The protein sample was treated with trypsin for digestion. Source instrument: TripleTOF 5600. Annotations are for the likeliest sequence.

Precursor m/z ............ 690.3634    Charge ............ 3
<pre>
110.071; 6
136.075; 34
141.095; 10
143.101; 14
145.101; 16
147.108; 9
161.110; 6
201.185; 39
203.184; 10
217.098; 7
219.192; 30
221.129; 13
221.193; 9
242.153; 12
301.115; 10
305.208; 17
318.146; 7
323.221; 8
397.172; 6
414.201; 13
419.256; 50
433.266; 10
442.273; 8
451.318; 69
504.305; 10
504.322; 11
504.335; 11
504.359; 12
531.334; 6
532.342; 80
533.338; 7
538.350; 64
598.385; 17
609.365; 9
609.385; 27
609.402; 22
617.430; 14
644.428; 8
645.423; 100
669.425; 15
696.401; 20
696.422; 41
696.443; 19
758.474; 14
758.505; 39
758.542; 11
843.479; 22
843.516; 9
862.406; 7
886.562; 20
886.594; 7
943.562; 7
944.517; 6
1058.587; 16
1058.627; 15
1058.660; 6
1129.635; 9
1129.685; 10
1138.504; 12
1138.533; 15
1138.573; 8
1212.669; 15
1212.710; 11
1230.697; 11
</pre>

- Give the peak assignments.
  451.32 [y1], 598.39 [y2], 669.43 [y3], 433.27 [b1], 504.31 [b2], 862.41 [b6], 1138.53 [b8], 533.34 [a3], 136.08 [immonium Y]

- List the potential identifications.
  [+304.2054]-QAGN[+0.9840]EGFEYVAFK[+304.2054]
How sure: 90%

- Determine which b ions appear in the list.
  b1, b2, b6 and b8.

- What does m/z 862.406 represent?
  Assignment for m/z 862.406: b6, i.e. the first 6 residues (QAGNEG), charge 1+.

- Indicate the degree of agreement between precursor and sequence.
  We calculate m/z 690.3648, so the error is -2.1 ppm.